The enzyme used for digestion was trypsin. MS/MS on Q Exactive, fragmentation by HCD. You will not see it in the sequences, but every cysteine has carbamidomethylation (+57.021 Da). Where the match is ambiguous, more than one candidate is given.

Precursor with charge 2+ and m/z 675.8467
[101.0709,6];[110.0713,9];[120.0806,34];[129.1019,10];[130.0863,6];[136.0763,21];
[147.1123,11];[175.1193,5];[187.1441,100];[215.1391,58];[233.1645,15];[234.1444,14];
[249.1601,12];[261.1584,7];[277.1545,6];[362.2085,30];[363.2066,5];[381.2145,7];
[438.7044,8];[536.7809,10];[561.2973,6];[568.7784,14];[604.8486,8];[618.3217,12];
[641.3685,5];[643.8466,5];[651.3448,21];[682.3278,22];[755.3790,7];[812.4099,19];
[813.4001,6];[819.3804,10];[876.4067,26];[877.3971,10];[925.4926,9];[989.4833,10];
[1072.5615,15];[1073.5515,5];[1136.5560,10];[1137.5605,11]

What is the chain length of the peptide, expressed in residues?
The peptide is 12 residues long.

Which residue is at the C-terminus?
K, that is, lysine.

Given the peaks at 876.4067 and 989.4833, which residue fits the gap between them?
For a gap of 113.0766, the match is leucine or isoleucine (L/I), with residue mass 113.0841.

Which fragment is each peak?
110.0713 -> immonium H | 120.0806 -> immonium F | 129.1019 -> y1-H2O | 130.0863 -> y1-NH3 | 147.1123 -> y1 | 187.1441 -> a2 | 215.1391 -> b2 | 233.1645 -> internal IF-CO | 234.1444 -> y2 | 261.1584 -> internal IF | 362.2085 -> b3 | 363.2066 -> y3-H2O | 381.2145 -> y3 | 438.7044 -> y8²⁺ | 536.7809 -> y10-CH4SO²⁺ | 568.7784 -> y10²⁺ | 618.3217 -> y6-CH4SO | 643.8466 -> p-CH4SO²⁺ | 682.3278 -> y6 | 755.3790 -> y7-CH4SO | 812.4099 -> y8-CH4SO | 819.3804 -> y7 | 876.4067 -> y8 | 925.4926 -> y9-CH4SO | 989.4833 -> y9 | 1072.5615 -> y10-CH4SO | 1136.5560 -> y10 | 1137.5605 -> y10+i

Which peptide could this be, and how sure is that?
  TIFIGHGPM[+15.9949]FSK: 99%